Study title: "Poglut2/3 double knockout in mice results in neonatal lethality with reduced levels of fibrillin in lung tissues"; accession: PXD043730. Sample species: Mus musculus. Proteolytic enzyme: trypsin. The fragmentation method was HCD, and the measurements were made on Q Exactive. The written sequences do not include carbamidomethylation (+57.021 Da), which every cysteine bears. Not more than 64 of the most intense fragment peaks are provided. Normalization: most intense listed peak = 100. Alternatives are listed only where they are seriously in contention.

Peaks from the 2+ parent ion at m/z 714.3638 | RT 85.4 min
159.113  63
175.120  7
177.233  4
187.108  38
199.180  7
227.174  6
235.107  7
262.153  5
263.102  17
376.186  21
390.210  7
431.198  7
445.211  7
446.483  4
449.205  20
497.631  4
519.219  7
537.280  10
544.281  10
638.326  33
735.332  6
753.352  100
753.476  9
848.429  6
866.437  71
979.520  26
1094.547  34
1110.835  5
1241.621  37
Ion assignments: 175.12 (y1), 262.15 (y2), 390.21 (y3), 537.28 (y4), 638.33 (y5), 753.35 (y6), 866.44 (y7), 979.52 (y8), 1094.55 (y9), 1241.62 (y10), 187.11 (b2), 449.21 (b4), 848.43 (y7-H2O), 431.20 (b4-H2O), 544.28 (b5-H2O), 159.11 (a2), 199.18 (int(LI-CO)), 227.17 (int(LI)), 235.11 (int(FD-CO)), 263.10 (int(FD)), 376.19 (int(FDL))
Proposed peptides:
1. SVFDLIDTFQSR (prob. 0.99)
PTMs: none
Monoisotopic mass: 1426.7092 Da
Error: +2.7 ppm
Source protein: Coiled-coil domain-containing protein 80 (Ccdc80, Q8R2G6)
Position in protein: 734-745
Protein's organism: Mus musculus
Order taken from the database: S1-V2